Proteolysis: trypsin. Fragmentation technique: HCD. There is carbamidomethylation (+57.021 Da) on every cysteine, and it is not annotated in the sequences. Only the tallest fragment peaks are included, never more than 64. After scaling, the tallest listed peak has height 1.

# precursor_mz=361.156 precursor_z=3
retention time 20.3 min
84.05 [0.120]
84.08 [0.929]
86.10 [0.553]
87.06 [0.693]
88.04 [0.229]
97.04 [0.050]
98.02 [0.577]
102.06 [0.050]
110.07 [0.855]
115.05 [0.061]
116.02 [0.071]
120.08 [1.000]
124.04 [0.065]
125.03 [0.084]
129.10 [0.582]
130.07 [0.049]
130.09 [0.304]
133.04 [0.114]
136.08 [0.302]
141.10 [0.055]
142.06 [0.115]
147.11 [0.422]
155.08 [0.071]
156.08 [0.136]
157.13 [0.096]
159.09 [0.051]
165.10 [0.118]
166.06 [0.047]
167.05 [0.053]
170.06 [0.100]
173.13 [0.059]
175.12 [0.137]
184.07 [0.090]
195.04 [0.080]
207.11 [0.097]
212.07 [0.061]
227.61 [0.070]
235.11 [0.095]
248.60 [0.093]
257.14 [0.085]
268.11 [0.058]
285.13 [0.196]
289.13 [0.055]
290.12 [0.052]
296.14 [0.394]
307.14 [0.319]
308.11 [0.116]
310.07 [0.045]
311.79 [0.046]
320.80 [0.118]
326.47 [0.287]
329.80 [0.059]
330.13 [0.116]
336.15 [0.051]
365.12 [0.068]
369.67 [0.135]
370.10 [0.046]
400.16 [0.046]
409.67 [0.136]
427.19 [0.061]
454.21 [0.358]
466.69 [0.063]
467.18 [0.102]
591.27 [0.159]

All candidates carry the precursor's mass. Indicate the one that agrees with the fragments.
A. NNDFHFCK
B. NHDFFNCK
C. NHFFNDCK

A
b and y ion matches: 8 for A, 3 for B and 2 for C.

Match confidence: firm
Interpreted peaks:
- 84.08: imm K-NH3
- 87.06: a1
- 88.04: imm D
- 110.07: imm H
- 120.08: imm F
- 129.10: y1-H2O
- 130.09: y1-NH3
- 133.04: imm C(cam)
- 147.11: y1
- 212.07: b2-NH3
- 227.61: y3++
- 257.14: int(FH-CO)
- 285.13: int(FH)
- 289.13: y2-H2O
- 290.12: y2-NH3
- 296.14: y4++
- 307.14: y2
- 308.11: int(FC)
- 369.67: y5++
- 427.19: y6++
- 454.21: y3
- 591.27: y4